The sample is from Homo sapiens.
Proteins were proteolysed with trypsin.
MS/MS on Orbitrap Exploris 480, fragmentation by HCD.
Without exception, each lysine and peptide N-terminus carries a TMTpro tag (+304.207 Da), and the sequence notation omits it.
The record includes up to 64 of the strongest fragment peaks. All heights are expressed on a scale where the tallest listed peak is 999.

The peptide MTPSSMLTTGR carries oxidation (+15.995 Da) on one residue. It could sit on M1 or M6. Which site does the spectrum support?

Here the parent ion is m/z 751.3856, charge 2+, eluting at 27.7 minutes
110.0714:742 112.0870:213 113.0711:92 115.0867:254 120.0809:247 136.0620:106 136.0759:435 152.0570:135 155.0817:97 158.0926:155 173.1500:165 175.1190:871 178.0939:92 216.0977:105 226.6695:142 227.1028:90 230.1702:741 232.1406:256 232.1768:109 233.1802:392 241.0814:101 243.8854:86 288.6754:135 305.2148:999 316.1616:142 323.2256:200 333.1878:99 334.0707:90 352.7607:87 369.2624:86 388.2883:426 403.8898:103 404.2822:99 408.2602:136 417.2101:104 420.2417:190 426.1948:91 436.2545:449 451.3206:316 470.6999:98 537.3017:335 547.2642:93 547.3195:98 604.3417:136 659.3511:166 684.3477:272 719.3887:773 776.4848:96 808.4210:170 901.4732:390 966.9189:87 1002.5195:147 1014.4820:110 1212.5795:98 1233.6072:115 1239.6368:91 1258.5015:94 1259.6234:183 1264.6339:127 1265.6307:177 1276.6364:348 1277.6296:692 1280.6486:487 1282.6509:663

Site = M6; peptide = MTPSSM[+15.9949]LTTGR. Localization to M6 is in line with b1+ at 436.2545, b2+ at 537.3017 and b5+ at 808.4210; localization to M1 is not.

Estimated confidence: very strong, 99%
Marked peaks: {"112.09": "R-NH3 immonium", "158.09": "y1-NH3+", "175.12": "y1+", "232.14": "y2+", "305.21": "tag ion", "316.16": "y3-NH3+", "333.19": "y3+", "408.26": "a1+", "417.21": "y4-NH3+", "436.25": "b1+", "537.30": "b2+", "547.32": "y5+", "719.39": "prec-CH4SO++", "808.42": "b5+", "901.47": "y9-CH4SO+", "1002.52": "y10-CH4SO+"}